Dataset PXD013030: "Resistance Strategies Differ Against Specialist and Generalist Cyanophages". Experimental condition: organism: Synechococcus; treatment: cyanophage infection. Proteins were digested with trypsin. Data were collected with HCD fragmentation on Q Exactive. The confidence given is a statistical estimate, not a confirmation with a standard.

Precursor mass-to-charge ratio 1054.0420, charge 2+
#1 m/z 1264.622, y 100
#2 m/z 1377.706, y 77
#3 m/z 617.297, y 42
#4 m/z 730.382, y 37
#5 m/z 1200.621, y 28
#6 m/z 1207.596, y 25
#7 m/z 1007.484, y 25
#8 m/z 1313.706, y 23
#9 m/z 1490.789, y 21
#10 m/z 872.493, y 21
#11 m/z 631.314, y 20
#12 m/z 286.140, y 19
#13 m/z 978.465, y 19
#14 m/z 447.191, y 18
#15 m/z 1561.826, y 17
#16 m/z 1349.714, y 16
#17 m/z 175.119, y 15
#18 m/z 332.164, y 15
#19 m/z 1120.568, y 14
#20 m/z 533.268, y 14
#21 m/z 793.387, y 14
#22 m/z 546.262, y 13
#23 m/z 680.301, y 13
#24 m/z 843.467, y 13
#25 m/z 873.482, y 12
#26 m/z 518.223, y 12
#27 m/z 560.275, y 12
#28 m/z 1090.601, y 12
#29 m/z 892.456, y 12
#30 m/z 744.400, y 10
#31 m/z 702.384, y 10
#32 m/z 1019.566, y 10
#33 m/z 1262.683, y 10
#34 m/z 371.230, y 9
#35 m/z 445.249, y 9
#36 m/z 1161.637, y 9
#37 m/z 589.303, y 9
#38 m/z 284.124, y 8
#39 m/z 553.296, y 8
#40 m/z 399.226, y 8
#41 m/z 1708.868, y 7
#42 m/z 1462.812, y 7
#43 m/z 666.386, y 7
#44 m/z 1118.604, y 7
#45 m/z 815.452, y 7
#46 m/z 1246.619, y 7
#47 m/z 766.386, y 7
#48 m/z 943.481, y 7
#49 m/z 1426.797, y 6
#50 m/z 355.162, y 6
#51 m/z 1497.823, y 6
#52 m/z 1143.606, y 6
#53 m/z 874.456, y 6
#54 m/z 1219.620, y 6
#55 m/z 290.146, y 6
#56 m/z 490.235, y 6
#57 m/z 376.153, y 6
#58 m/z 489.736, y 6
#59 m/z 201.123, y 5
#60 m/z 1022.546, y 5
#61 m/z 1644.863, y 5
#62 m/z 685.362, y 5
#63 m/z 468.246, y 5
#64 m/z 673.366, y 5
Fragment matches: 175.119 (y_1); 290.146 (y_2); 533.268 (y_5); 680.301 (y_6); 793.387 (y_7); 892.456 (y_8); 1007.484 (y_9); 1120.568 (y_10); 1207.596 (y_11); 1264.622 (y_12); 1377.706 (y_13); 1490.789 (y_14); 1561.826 (y_15); 1708.868 (y_16); 286.140 (b_3); 399.226 (b_4); 546.262 (b_5); 617.297 (b_6); 730.382 (b_7); 843.467 (b_8); 943.481 (y_9-CH4SO); 1143.606 (y_11-CH4SO); 1200.621 (y_12-CH4SO); 1246.619 (y_12-H2O); 1313.706 (y_13-CH4SO); 1426.797 (y_14-CH4SO); 1497.823 (y_15-CH4SO); 1644.863 (y_16-CH4SO); 553.296 (b_6-CH4SO); 666.386 (b_7-CH4SO); 371.230 (a_4); 589.303 (a_6); 702.384 (a_7); 201.123 (internal SI); 332.164 (internal IM[+15.9949]A); 376.153 (internal DIM[+15.9949]); 445.249 (internal IM[+15.9949]AI); 447.191 (internal ADIM[+15.9949])
ID: VADIM[+15.9949]AILGSIDVIM[+15.9949]GSVDR
ID confidence: high, 99%
Modified residues: oxidation on M5 and oxidation on M15
Chemical formula: C89H155N23O31S2
Matched intensity: 73%
Bonds covered: 15 of 19
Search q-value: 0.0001
Neutral mass: 2106.069 Da